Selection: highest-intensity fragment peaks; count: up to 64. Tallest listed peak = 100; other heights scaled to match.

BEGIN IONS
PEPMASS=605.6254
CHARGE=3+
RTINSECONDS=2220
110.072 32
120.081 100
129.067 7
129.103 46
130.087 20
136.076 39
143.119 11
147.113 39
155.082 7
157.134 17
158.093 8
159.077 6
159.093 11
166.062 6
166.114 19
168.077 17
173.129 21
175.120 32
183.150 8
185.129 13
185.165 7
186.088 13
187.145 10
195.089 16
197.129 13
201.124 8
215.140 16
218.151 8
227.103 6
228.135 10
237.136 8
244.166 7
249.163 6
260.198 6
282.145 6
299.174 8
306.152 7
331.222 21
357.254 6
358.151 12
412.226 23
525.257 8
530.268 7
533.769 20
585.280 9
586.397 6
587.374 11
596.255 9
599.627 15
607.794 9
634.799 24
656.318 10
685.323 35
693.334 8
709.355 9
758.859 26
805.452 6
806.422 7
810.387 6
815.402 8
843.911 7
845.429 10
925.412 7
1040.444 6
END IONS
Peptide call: QGLFTSDQDLYTDRR, 0.99
PTMs: none; Chemical formula: C77H119N23O28; Calculated mass: 1813.8595 Da; Precursor mass error: -2.8 ppm; Cleavages seen: 9 of 14; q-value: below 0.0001
Interpreted peaks: 120.08 is F immonium, 136.08 is Y immonium, 158.09 is a_2, 166.11 is y_2++, 168.08 is b_2-H2O, 175.12 is y_1, 186.09 is b_2, 282.15 is b_3-NH3, 299.17 is b_3, 331.22 is y_2, 412.23 is y_6++, 525.26 is y_8-NH3++, 530.27 is b_5-NH3, 533.77 is y_8++, 599.63 is precursor-H2O+++, 634.80 is y_10++, 685.32 is y_11++, 693.33 is y_5-NH3, 758.86 is y_12++, 806.42 is y_6-NH3, 815.40 is y_13++, 843.91 is y_14++

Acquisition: Digestion was done with trypsin. Dissociation method: HCD.